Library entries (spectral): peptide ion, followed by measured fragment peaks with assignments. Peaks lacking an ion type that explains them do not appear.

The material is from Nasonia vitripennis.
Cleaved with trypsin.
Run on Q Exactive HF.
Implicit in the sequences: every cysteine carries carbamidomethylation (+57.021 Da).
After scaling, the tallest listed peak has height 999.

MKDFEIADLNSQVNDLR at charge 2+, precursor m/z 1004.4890
175.119: 530 y1, 288.203: 585 y2, 375.168: 180 b3,
651.280: 210 b5, 764.364: 248 b6, 831.426: 200 y7,
945.481: 351 y8, 950.428: 180 b8, 995.978: 329 precursor-NH3++,
1058.558: 450 y9, 1173.588: 534 y10, 1244.624: 999 y11,
1357.707: 544 y12, 1486.745: 284 y13, 1633.809: 239 y14
Match confidence: strong

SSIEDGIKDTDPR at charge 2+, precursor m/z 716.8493
175.119: 129 y1, 254.160: 19 y2-H2O, 255.145: 22 y2-NH3,
270.143: 22 b3-H2O, 272.171: 999 y2, 460.202: 44 internal KDTD,
702.322: 20 b7, 901.474: 26 y8, 945.453: 25 b9,
1016.498: 20 y9, 1143.518: 37 b11-H2O, 1145.531: 20 y10,
1161.527: 312 b11
Match confidence: very strong

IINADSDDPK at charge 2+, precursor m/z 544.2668
84.081: 83 immonium K-NH3, 86.097: 999 immonium L/I, 129.102: 215 y1-H2O,
130.086: 44 y1-NH3, 147.113: 73 y1, 158.092: 22 internal NA-CO,
186.086: 48 internal NA, 199.180: 708 a2, 226.154: 60 y2-H2O,
227.175: 205 b2, 228.133: 18 internal IN, 244.165: 492 y2,
301.114: 16 internal NAD, 341.220: 39 b3, 433.119: 15 internal DSDD,
561.247: 57 y5, 676.273: 58 y6, 747.313: 89 y7,
844.334: 99 y8-NH3, 861.356: 347 y8
Match confidence: very strong

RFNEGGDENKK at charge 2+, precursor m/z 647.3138
129.102: 999 y1-H2O, 130.085: 130 y1-NH3, 147.112: 478 y1,
275.207: 100 y2, 518.287: 175 y4, 547.260: 108 b4,
604.282: 93 b5, 638.802: 852 precursor-NH3++, 776.331: 678 b7,
905.365: 481 b8, 1019.417: 550 b9, 1147.509: 338 b10
Match confidence: very strong